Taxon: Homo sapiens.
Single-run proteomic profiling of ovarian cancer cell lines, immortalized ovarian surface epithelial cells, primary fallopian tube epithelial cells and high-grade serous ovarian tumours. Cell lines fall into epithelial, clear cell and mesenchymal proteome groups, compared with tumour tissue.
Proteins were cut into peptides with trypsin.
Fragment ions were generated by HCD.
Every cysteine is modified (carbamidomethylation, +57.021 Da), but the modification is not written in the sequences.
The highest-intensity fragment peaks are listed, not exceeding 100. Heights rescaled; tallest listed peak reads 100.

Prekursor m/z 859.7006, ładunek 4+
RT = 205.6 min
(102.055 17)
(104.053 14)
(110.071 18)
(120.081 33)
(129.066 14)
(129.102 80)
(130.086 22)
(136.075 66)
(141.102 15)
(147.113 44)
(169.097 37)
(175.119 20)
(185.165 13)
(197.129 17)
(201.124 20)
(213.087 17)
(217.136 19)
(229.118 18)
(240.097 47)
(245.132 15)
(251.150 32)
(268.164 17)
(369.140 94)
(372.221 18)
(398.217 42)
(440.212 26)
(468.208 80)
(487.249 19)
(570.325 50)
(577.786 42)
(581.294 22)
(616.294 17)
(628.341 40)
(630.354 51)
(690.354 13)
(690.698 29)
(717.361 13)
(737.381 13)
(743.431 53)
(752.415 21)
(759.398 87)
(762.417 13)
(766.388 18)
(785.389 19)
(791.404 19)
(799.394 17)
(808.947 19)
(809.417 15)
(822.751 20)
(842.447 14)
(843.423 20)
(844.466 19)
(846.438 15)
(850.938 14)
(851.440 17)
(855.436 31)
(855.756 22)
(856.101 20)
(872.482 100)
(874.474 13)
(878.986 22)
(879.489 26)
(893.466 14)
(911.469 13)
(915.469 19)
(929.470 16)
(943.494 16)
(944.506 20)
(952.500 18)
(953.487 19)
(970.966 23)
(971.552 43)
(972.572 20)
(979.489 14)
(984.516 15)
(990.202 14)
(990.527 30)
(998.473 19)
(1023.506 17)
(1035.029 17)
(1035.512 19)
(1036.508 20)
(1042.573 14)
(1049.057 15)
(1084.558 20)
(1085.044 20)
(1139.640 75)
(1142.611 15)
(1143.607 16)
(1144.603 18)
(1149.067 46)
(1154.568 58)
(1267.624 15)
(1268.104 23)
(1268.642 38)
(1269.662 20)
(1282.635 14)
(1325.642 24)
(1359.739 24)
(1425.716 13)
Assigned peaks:
102.055,immonium E
104.053,immonium M
129.102,y1-H2O
130.086,y1-NH3
141.102,int PA-CO
147.113,y1
169.097,int PA
201.124,int EV-CO
229.118,int EV
240.097,b2
268.164,int PAV
369.140,b3
440.212,a4
468.208,b4
570.325,y11^2+
577.786,b10^2+
581.294,b5
630.354,y6
690.354,b18^3+
759.398,y7
766.388,b20^3+
799.394,b14^2+
855.436,b23^3+
872.482,y8
911.469,y17-NH3^2+
952.500,y26^3+
970.966,b17^2+
971.552,y9
984.516,y18^2+
990.202,y27^3+
1023.506,b9
1035.029,b18^2+
1042.573,y10
1084.558,b19^2+
1139.640,y11
1149.067,b20^2+
1154.568,b10
1282.635,b23^2+
Candidates:
1) (-17.03)-QQEVIADKQMSVKEDLDKVEPAVIEAQNAVK	very strong
Modified residues: cyclisation to pyroglutamate on the N-terminus; Elemental formula: C148H247N39O52S; Share of listed intensity explained: 51%; From protein: Cytoplasmic dynein 1 heavy chain 1 (DYNC1H1, Q14204); Position in protein: 3267-3297; Species: Homo sapiens; Observed mass: 3434.773 Da; Order taken from the database: Q1-Q2, A6-Q9, S11-K13, D15-D17, A26-V30